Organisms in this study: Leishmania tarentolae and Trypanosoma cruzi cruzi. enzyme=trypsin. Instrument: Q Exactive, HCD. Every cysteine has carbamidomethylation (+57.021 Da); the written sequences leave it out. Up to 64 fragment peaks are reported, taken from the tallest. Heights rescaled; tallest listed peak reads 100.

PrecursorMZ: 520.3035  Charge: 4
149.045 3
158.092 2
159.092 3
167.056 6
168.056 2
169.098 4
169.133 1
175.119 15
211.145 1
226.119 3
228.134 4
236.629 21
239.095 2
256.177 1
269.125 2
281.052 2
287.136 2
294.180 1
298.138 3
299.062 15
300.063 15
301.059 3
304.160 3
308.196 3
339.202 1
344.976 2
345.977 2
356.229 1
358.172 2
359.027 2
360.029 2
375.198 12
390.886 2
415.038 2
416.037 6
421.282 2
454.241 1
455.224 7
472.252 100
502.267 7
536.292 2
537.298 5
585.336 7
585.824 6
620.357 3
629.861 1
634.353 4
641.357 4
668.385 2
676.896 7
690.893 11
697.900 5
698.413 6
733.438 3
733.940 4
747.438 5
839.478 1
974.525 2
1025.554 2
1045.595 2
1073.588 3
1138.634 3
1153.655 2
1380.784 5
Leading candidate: LNKWEFRVPPLLIPAER
Match probability: 99%
Monoisotopic mass: 2077.1837 Da
Cleavages seen: 12 of 16
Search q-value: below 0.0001
From protein: Uncharacterized protein (LtaPh_3032500, A0A640KPI4)
Species: Leishmania tarentolae
Neutral mass: 2077.185 Da
Order not fixed by the main ion series: L1-N2, W4-R7
Peaks accounted for: 158.09: y1-NH3+; 159.09: immonium W; 169.10: internal-PA; 175.12: y1+; 211.15: internal-PL; 228.13: b2+; 236.63: y4++; 256.18: internal-RV; 287.14: y2-NH3+; 294.18: internal-VPP; 298.14: internal-PAE; 304.16: y2+; 308.20: internal-PPL; 339.20: b3-NH3+; 356.23: b3+; 358.17: y3-NH3+; 375.20: y3+; 390.89: b9+++; 421.28: internal-PPLL; 454.24: y4-H2O+; 455.22: y4-NH3+; 472.25: y4+; 537.30: b8++; 585.34: y5+; 585.82: b9++; 634.35: b10++; 690.89: b11++; 698.41: y6+; 747.44: b12++; 974.53: b7+; 1045.60: a8+; 1073.59: b8+; 1380.78: b11+